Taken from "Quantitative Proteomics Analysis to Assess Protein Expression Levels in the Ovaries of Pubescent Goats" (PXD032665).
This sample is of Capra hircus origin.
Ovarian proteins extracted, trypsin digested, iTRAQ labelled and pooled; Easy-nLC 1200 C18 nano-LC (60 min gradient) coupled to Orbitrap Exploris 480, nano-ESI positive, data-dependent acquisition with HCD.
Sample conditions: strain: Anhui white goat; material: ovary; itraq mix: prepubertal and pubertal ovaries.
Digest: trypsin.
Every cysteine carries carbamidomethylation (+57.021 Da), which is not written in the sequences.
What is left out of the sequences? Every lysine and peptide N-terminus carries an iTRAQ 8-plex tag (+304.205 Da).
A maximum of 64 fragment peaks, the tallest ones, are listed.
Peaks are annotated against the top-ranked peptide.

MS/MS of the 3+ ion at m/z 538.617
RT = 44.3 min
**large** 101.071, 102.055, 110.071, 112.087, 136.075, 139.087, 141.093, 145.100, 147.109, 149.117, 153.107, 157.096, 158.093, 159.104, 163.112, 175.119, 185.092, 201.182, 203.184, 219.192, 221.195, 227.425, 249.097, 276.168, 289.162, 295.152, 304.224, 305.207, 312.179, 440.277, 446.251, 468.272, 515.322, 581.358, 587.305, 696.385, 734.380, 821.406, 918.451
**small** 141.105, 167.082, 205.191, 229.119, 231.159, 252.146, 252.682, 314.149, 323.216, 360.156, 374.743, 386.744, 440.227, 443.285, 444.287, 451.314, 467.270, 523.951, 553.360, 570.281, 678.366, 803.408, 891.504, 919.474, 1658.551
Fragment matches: 175.119 y1 +R, 312.179 y2 +H, 587.305 y4 +FQ, 734.380 y5 +F, 821.406 y6 +S, 918.451 y7 +P, 468.272 b1 +Y, 581.358 b2 +L, 696.385 b3 +D, 158.093 y1-NH3, 295.152 y2-NH3, 570.281 y4-NH3, 803.408 y6-H2O, 678.366 b3-H2O, 440.277 a1, 553.360 a2, 157.096 int PS-CO, 167.082 int PS-H2O, 185.092 int PS, 229.119 int LD, 101.071 imm. Q, 110.071 imm. H, 112.087 imm. R-NH3, 136.075 imm. Y
Interpretation: YLDPSFFQHR
Match confidence: confident
Competing matches: none
Mods: only the fixed ones | Formula: C69[13C]7H108N19[15N]O19 | Calculated mass: 1612.8305 Da | Matched intensity: 58% | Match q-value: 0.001 | Observed mass: 1612.829 Da | Stretches of unproven order: F7-Q8